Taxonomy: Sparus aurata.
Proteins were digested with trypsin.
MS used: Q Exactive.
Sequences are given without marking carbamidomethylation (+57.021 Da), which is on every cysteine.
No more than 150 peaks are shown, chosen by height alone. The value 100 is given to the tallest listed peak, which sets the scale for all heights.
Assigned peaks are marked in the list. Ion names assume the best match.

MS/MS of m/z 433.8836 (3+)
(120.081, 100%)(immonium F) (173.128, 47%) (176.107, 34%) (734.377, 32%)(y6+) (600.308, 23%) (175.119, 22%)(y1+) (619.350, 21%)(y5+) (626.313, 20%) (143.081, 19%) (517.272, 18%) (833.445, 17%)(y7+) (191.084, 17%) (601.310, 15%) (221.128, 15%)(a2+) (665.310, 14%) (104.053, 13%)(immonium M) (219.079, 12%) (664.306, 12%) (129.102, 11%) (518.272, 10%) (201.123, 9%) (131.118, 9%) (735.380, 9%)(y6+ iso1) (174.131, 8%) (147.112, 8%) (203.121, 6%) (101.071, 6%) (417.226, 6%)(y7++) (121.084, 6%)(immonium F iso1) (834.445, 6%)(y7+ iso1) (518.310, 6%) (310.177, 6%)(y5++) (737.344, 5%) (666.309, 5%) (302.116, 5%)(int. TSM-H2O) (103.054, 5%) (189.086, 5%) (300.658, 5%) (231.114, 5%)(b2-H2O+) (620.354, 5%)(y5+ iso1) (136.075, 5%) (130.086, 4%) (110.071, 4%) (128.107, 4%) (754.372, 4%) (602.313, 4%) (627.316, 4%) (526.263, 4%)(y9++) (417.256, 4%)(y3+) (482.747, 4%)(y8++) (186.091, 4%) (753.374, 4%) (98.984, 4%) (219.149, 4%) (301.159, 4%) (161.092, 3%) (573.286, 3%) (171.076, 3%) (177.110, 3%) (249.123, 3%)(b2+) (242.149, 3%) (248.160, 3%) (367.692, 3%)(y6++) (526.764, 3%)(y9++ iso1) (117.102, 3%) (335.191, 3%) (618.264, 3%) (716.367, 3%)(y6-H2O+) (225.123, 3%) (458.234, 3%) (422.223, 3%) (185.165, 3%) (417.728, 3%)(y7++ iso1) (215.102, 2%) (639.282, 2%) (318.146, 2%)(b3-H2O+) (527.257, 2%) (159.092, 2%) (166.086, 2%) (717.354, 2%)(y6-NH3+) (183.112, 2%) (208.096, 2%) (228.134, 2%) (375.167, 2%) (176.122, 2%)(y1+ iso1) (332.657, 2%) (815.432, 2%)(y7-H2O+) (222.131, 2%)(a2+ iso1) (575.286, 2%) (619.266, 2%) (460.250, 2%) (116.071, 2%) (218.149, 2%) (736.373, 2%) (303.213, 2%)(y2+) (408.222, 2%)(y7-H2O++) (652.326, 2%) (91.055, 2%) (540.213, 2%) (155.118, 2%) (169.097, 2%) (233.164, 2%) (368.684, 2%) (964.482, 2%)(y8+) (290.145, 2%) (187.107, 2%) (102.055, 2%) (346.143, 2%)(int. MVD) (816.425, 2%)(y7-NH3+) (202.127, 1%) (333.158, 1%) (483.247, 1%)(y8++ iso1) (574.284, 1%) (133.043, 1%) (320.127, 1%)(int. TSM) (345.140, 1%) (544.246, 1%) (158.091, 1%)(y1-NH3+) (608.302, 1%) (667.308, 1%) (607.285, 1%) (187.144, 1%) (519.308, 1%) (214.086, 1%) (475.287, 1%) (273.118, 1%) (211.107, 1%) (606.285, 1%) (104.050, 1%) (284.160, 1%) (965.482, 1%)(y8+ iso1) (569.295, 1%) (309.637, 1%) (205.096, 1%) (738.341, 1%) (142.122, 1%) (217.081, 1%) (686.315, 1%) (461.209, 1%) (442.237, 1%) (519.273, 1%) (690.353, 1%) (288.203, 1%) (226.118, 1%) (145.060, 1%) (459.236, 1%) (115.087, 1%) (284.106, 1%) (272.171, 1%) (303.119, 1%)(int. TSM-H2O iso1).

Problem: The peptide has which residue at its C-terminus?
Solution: Arginine, symbol R.

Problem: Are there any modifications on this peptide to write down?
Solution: No, there is none to report.

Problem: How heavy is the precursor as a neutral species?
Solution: 1298.629 Da, which is the difference m/z − 1.00728 multiplied by 3.

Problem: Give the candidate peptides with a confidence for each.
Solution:
1. FTSMVDTTNKR, 99%